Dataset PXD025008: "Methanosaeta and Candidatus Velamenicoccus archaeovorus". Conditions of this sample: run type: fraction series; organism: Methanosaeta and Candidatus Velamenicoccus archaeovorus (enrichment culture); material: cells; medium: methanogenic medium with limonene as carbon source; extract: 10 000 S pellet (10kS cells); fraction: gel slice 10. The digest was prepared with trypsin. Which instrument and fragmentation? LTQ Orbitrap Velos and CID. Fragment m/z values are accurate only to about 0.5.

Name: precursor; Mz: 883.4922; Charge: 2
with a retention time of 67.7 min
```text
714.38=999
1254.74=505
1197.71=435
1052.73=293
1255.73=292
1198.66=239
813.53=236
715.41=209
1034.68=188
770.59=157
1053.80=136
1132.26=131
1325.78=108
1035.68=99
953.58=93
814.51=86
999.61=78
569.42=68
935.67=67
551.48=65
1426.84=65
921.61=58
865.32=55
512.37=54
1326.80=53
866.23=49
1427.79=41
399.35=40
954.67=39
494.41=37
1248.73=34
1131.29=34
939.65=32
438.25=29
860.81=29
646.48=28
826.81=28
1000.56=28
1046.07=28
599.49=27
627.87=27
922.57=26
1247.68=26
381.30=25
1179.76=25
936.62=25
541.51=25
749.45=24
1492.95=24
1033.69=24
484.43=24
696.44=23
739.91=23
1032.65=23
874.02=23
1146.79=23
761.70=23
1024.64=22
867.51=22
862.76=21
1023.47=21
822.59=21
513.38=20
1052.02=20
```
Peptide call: ILITAGPTWVPIDDVR (confidence 99%)
Chemical formula: C82H132N20O23; Calculated monoisotopic mass: 1764.9774 Da; Backbone bonds with an ion: 9 of 15
Ion assignments:
ion	m/z
y(6)	714.38
y(7)	813.53
y(8)	999.61
y(10)	1197.71
y(11)	1254.74
y(11)²⁺	627.87
y(12)	1325.78
y(13)	1426.84
y(14)²⁺	770.59
b(5)	512.37
b(6)	569.42
b(9)	953.58
b(10)	1052.73
b(14)	1492.95
y(6)-H2O	696.44
y(10)-H2O	1179.76
b(5)-H2O	494.41
b(6)-H2O	551.48
b(8)-H2O	749.45
b(9)-H2O	935.67
b(10)-H2O	1034.68
a(5)	484.43
a(6)	541.51
b(5)+i	513.38
y(6)+i	715.41
y(7)+i	814.51
b(9)-H2O+i	936.62
b(9)+i	954.67
y(8)+i	1000.56
b(10)-H2O+i	1035.68
b(10)+i	1053.80
y(10)+i	1198.66
y(11)+i	1255.73
y(12)+i	1326.80
y(13)+i	1427.79